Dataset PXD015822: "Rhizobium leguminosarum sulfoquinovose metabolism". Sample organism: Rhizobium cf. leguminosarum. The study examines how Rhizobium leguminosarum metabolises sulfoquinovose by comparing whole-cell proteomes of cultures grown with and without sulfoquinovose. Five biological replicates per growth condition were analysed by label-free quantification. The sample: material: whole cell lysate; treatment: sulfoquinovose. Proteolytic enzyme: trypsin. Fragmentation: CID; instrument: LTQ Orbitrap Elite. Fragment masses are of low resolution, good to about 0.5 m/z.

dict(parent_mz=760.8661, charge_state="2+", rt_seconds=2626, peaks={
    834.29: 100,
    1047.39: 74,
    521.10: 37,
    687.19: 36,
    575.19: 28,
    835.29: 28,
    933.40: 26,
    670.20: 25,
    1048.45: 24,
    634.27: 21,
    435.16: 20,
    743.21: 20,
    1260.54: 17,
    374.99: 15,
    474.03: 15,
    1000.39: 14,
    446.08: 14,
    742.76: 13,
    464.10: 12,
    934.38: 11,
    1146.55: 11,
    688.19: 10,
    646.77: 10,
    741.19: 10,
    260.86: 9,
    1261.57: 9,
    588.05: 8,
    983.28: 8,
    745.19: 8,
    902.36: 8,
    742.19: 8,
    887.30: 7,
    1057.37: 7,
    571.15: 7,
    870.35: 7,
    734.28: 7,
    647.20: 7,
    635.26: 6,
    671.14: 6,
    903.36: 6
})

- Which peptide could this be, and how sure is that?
  MENVNVAEIGSTEK [secure]

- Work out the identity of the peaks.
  {"y4": 464.10, "y5": 521.10, "y6": 634.27, "y8": 834.29, "y9": 933.40, "y10": 1047.39, "y11": 1146.55, "y12": 1260.54, "b2": 260.86, "b3": 374.99, "b4": 474.03, "b5": 588.05, "b6": 687.19, "b8": 887.30, "b9": 1000.39, "b10": 1057.37, "y7-H2O": 745.19, "b5-NH3": 571.15, "b6-NH3": 670.20, "b7-NH3": 741.19, "b8-NH3": 870.35, "b9-NH3": 983.28, "a4 or y4-H2O": 446.08, "y6 isotope": 635.26, "b6-NH3 isotope": 671.14, "b6 isotope": 688.19, "y8 isotope": 835.29, "y9 isotope": 934.38, "y10 isotope": 1048.45, "y12 isotope": 1261.57}